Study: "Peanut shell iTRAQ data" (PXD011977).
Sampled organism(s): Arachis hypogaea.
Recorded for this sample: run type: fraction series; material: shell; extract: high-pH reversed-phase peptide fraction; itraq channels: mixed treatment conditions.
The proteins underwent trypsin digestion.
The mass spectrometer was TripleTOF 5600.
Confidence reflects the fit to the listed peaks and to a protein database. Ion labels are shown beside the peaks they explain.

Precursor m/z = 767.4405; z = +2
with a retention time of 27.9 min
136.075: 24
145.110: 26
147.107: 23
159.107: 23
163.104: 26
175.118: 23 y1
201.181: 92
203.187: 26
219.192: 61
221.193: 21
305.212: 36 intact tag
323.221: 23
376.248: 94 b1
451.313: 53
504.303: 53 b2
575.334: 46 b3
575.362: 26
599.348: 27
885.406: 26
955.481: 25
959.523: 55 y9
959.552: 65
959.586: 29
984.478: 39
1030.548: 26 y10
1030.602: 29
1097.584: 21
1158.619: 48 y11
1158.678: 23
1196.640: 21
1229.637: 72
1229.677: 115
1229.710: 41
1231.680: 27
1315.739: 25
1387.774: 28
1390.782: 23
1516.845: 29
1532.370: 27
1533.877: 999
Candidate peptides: {"(+304.21)-AQAPMSIVSLGR": 0.90}
Formula: C59[13C]7H116N19[15N]O19S
Monoisotopic mass: 1532.8652 Da
Explained intensity: 15%
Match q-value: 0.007